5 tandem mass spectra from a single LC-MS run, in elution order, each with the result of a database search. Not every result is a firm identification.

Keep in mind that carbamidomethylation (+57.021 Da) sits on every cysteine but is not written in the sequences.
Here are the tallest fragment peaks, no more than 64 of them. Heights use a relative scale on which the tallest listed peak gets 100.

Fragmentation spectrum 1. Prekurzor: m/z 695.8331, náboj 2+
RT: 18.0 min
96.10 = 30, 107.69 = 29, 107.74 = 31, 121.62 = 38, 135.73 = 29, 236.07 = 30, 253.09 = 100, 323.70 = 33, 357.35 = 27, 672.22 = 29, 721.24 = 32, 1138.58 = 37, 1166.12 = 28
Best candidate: DHSEVSNQLYAK
Match confidence: uncertain, 60%
Close rivals: something else, uncertain, 40%
Interpreted peaks:
- b2, 253.09
- y10, 1138.58

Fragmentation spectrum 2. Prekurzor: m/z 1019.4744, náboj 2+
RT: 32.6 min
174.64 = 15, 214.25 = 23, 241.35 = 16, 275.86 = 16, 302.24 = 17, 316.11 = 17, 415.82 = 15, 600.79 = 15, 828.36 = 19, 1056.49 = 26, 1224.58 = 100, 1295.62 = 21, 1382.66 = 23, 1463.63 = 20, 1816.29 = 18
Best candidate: AEDTPAASAPAPDAGEPSVER
Match confidence: probable, 90%
Chemical formula: C84H132N24O35; Intensity explained: 52%; Organism: Aspergillus brasiliensis; Order not fixed by the main ion series: A1-D3, T4-A7, P10-A11, P12-R21
Interpreted peaks:
- b3, 316.11
- y10, 1056.49
- y12, 1224.58
- y13, 1295.62
- y14, 1382.66

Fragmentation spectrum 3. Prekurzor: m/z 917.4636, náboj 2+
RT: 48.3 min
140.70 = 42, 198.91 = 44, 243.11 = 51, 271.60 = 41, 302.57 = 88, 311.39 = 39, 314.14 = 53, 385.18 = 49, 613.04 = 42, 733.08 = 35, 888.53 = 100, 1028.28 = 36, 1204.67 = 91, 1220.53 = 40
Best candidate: NQAAMNPTNTIFDIKR
Match confidence: probable, 90%
Chemical formula: C78H128N24O25S; Intensity explained: 32%; Organism: Aspergillus brasiliensis; Order not fixed by the main ion series: N1-Q2, M5-N6, P7-R16
Interpreted peaks:
- b2, 243.11
- b3, 314.14
- b4, 385.18
- y10, 1204.67

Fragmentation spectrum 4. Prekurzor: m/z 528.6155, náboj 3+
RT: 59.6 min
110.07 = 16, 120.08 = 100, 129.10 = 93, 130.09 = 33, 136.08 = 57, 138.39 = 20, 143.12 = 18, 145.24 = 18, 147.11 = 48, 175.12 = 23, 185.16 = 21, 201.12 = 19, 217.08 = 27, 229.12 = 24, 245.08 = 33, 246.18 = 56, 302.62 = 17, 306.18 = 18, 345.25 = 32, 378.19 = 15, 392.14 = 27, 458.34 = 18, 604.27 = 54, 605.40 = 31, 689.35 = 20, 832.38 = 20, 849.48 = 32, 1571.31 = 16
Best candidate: EGSKYGIDEFLVVK
Match confidence: probable, 90%
Chemical formula: C73H114N16O23; Intensity explained: 78%; Organism: Aspergillus brasiliensis; Order not fixed by the main ion series: E1-I7, D8-E9
Interpreted peaks:
- immonium F, 120.08
- y1-H2O, 129.10
- y1-NH3, 130.09
- immonium Y, 136.08
- y1, 147.11
- int(ID-CO), 201.12
- int(DE-CO), 217.08
- int(ID), 229.12
- int(DE), 245.08
- y2, 246.18
- y3, 345.25
- int(DEF), 392.14
- y4, 458.34
- b6-H2O, 604.27
- y5, 605.40
- b8-H2O, 832.38
- y7, 849.48

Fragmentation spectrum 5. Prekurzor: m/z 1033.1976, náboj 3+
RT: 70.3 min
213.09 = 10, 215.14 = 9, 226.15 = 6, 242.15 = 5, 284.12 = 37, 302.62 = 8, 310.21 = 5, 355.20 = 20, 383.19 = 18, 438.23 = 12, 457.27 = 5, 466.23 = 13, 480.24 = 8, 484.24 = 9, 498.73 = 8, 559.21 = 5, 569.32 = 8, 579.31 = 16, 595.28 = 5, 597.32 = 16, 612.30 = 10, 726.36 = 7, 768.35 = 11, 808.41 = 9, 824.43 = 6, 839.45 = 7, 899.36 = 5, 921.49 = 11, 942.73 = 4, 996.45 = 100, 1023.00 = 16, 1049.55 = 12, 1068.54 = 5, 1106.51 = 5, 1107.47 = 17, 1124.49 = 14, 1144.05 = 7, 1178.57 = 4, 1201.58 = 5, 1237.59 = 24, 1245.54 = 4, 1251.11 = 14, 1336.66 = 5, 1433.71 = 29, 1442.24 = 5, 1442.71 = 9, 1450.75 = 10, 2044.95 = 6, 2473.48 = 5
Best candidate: TLPDAVTIIEPKEEQPVLQPMSQDYGAK
Match confidence: probable, 90%
Chemical formula: C137H221N33O46S; Intensity explained: 78%; Organism: Aspergillus brasiliensis; Order not fixed by the main ion series: T1-L2, P3-V6, T7-I8, I9-E10, P11-Q15, P20-M21, S22-D24, Y25-K28
Interpreted peaks:
- int(PD), 213.09
- b2, 215.14
- int(PK), 226.15
- int(LQ), 242.15
- int(PDA), 284.12
- int(PVL), 310.21
- int(EPK), 355.20
- int(PDAV), 383.19
- y4, 438.23
- b5-H2O, 480.24
- int(EPKE), 484.24
- y9++, 498.73
- int(PMSQD), 559.21
- a6, 569.32
- b6-H2O, 579.31
- b6, 597.32
- int(PKEEQ), 612.30
- y7, 768.35
- b15-NH3++, 824.43
- y9, 996.45
- y18++, 1023.00
- y10-H2O, 1106.51
- y10-NH3, 1107.47
- y10, 1124.49
- y20++, 1144.05
- y11, 1237.59
- y22++, 1251.11
- y12, 1336.66
- y13, 1433.71
- y26++, 1442.24
- y18, 2044.95

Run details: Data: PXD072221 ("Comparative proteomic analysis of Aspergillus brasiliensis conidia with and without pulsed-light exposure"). The sample derives from Aspergillus brasiliensis CBS 101740. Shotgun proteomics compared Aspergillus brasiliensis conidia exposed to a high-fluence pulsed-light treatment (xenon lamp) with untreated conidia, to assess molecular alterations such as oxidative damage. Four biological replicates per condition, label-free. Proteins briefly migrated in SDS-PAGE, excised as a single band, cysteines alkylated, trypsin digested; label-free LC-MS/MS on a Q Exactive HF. Experimental condition: strain: CBS 101740; material: conidia; treatment: pulsed light; dose: 1.24 J/cm2. Proteolysis: trypsin. The experiment used Q Exactive HF as its mass spectrometer.